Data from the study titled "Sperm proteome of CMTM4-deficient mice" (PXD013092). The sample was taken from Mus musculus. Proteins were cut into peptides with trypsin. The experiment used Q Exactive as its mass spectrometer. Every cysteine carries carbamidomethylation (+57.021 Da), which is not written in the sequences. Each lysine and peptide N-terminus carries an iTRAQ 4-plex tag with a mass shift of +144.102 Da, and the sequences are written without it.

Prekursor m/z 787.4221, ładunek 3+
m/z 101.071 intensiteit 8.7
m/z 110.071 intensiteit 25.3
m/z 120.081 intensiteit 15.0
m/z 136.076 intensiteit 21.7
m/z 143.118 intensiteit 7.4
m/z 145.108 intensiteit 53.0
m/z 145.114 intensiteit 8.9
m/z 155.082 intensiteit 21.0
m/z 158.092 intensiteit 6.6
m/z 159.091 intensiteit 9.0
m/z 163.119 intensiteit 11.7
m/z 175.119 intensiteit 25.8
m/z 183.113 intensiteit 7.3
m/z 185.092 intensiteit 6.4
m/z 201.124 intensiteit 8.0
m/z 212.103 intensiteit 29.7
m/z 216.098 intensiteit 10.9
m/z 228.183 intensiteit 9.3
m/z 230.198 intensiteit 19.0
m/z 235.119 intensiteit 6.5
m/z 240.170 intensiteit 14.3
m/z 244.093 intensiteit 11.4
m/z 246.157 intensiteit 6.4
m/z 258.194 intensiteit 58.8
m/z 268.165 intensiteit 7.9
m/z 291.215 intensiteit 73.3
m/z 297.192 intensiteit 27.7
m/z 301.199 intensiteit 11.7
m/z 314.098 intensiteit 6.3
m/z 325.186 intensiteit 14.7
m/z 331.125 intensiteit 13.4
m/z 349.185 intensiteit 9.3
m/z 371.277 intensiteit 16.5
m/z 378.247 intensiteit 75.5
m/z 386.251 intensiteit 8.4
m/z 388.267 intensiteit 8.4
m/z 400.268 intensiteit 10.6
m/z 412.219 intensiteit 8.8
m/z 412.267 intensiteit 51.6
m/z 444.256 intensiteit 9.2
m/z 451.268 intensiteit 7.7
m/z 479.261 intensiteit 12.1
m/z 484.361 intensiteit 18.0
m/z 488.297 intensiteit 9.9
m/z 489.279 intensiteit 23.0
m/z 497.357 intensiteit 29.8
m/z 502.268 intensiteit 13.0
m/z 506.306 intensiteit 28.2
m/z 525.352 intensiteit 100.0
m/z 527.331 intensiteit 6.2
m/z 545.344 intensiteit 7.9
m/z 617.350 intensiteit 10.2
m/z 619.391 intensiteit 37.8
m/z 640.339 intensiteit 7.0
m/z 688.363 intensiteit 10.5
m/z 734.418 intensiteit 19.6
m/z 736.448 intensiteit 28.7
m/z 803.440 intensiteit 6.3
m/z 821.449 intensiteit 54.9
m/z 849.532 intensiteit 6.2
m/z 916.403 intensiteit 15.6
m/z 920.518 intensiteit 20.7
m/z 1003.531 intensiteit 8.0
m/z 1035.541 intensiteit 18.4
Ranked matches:
1) IPGIPGGISSSSQDVSDLQSK: 99%
Modified residues: only the fixed ones
Precursor mass error: -1.3 ppm
Explained intensity: 69%
Bonds covered: 13 of 20
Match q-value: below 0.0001
Species: Mus musculus
Order not fixed by the main ion series: P2-G3, P5-G7, S9-Q13
Explained peaks: 291.215 -> y1+ +K; 378.247 -> y2+ +S; 506.306 -> y3+ +Q; 619.391 -> y4+ +L; 734.418 -> y5+ +D; 821.449 -> y6+ +S; 920.518 -> y7+ +V; 1035.541 -> y8+ +D; 258.194 -> b1+ +I; 412.267 -> b3+ +PG; 525.352 -> b4+ +I; 736.448 -> b7+ +PGG; 849.532 -> b8+ +I; 488.297 -> y3-H2O+; 489.279 -> y3-NH3+; 803.440 -> y6-H2O+; 230.198 -> a1+; 497.357 -> a4+; 155.082 -> int PG; 183.113 -> int IS-H2O; 201.124 -> int IS; 212.103 -> int PGG; 216.098 -> int SQ; 244.093 -> int QD; 268.165 -> int PGI; 325.186 -> int GIPG; 331.125 -> int SQD; 412.219 -> int PGGIS; 479.261 -> int PGIPGG; 101.071 -> imm Q; 145.108 -> cleaved tag